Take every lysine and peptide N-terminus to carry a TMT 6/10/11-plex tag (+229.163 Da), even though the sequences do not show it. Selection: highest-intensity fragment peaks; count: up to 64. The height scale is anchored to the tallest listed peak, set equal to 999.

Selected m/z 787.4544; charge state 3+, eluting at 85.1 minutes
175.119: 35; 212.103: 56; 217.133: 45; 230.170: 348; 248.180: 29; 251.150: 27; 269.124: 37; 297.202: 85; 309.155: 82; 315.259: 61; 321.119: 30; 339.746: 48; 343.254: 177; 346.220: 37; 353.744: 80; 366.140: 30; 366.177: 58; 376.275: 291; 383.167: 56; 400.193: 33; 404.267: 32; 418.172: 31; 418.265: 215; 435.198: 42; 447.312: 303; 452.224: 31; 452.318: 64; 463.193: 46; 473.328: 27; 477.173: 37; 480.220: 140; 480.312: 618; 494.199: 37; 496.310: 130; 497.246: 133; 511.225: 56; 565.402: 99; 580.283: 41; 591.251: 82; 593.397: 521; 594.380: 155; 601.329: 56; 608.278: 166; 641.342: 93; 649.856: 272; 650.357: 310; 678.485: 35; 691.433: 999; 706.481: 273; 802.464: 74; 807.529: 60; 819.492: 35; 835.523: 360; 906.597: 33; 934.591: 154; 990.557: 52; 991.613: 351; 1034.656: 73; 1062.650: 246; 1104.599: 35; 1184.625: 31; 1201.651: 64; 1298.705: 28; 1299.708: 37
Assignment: LHIIEVGAPPNGNQPFAK
Est. probability: 0.99
PTMs: only the fixed ones
Elemental formula: C103[13C]8H176N26[15N]2O28
Calculated monoisotopic mass: 2359.3418 Da
Precursor mass error: -0.2 ppm
Cleavages seen: 16 of 17
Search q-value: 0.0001
From protein: Clathrin heavy chain (Chc, P29742)
Position in protein: 228-245
Species: Drosophila melanogaster
Peak labels: y_1 = 376.28; y_2 = 447.31; y_3 = 594.38; y_4 = 691.43; y_4++ = 346.22; y_5 = 819.49; y_7 = 990.56; y_8 = 1104.60; y_9 = 1201.65; y_9++ = 601.33; y_10 = 1298.71; y_10++ = 649.86; b_1 = 343.25; b_2 = 480.31; b_3 = 593.40; b_3++ = 297.20; b_4 = 706.48; b_4++ = 353.74; b_5 = 835.52; b_5++ = 418.27; b_6 = 934.59; b_7 = 991.61; b_7++ = 496.31; b_8 = 1062.65; y_5-NH3 = 802.46; y_9-NH3 = 1184.63; y_10-NH3++ = 641.34; a_1 = 315.26; a_2 = 452.32; a_3 = 565.40; a_4 = 678.49; a_5 = 807.53; a_6 = 906.60; a_8 = 1034.66; int(PN) = 212.10; int(HI) = 251.15; int(PNG) = 269.12; int(PPN) = 309.16; int(PPNG) = 366.18; int(PNGN) = 383.17; int(PPNGN) = 480.22; int(PNGNQ) = 511.23; int(PPNGNQ) = 608.28; intact tag = 230.17; y_10++ isotope = 650.36; y_10 isotope = 1299.71

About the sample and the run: The sample was obtained from Drosophila melanogaster. Recorded for this sample: run type: fraction series; strain: w1118; material: thorax (skeletal muscle), male; mixed conditions: age 1 week and 8 weeks; fraction: 6. The protease here was trypsin. Acquisition details: instrument Orbitrap Fusion, fragmentation HCD.